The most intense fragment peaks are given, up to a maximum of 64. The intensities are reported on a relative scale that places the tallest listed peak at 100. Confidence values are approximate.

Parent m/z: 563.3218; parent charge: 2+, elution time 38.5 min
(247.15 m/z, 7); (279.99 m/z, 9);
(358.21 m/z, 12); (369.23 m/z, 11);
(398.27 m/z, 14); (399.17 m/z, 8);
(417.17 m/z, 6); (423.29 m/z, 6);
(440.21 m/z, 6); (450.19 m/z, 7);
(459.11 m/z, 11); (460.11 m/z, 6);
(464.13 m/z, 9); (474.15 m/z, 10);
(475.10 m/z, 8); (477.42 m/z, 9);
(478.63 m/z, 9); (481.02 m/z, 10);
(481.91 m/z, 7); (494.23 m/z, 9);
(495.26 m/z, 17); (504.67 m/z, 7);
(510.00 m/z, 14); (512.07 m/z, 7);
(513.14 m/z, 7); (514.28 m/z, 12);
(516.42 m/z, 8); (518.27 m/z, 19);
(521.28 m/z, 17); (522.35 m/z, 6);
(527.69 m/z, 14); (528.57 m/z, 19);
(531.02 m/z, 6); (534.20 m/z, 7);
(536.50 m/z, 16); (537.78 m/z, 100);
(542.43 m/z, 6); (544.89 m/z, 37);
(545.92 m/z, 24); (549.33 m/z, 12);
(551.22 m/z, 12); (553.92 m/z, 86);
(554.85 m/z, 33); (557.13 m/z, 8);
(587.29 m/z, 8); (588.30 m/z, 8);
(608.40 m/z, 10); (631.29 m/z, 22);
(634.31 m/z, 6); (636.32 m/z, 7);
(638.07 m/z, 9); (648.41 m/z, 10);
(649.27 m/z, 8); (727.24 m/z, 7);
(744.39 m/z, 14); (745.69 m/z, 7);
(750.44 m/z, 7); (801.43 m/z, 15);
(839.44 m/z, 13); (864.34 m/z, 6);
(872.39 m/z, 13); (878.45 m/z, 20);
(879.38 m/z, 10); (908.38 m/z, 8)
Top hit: GPVAGILTNQR
Conf.: secure
PTMs: none; Molecular formula: C48H84N16O15; Share of listed intensity explained: 23%
Identified fragments: 417.17 (y3); 495.26 (b6); 518.27 (y4); 553.92 (p-H2O 2+); 608.40 (b7); 631.29 (y5); 744.39 (y6); 801.43 (y7); 872.39 (y8)

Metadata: The peptides result from digestion with trypsin. Peptides were fragmented with CID. MS2 resolution: low (0.5 m/z tolerance).